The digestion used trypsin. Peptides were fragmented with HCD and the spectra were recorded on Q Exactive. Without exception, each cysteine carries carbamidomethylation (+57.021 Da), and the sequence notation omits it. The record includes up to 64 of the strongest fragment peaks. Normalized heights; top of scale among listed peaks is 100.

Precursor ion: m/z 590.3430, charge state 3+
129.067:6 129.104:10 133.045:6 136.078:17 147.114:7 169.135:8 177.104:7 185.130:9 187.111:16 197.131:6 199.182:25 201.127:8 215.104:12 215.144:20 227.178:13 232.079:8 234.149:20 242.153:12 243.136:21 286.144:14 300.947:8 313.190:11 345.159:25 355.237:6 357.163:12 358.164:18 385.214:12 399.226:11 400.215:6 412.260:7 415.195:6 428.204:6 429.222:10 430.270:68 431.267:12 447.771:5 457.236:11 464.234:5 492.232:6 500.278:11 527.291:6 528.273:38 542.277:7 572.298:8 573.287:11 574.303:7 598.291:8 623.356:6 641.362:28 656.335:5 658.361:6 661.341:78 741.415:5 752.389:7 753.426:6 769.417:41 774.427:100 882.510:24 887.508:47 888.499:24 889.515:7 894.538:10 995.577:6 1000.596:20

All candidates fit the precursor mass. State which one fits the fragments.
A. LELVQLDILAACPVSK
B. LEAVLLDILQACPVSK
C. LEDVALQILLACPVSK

C

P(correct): 99%
Peaks accounted for: [(774.427, "y7"), (661.341, "y6"), (430.270, "y4"), (887.508, "y8"), (769.417, "b7"), (528.273, "b5"), (641.362, "b6"), (199.182, "internal IL-CO"), (882.510, "b8"), (243.136, "b2"), (234.149, "y2"), (215.144, "a2"), (1000.596, "y9"), (358.164, "b3"), (187.111, "internal VS"), (286.144, "internal DVA"), (227.178, "internal IL"), (215.104, "internal DV"), (357.163, "internal CPV"), (242.153, "internal LQ"), (399.226, "internal DVAL"), (500.278, "a5"), (313.190, "internal ALQ"), (457.236, "b4"), (129.104, "y1-H2O"), (185.130, "internal AL"), (169.135, "internal PV-CO"), (572.298, "y5-H2O"), (232.079, "internal AC"), (147.114, "y1"), (752.389, "b7-NH3"), (412.260, "y4-H2O"), (197.131, "internal PV"), (133.045, "immonium C(cam)"), (428.204, "internal ACPV"), (995.577, "b9"), (355.237, "internal LQI")]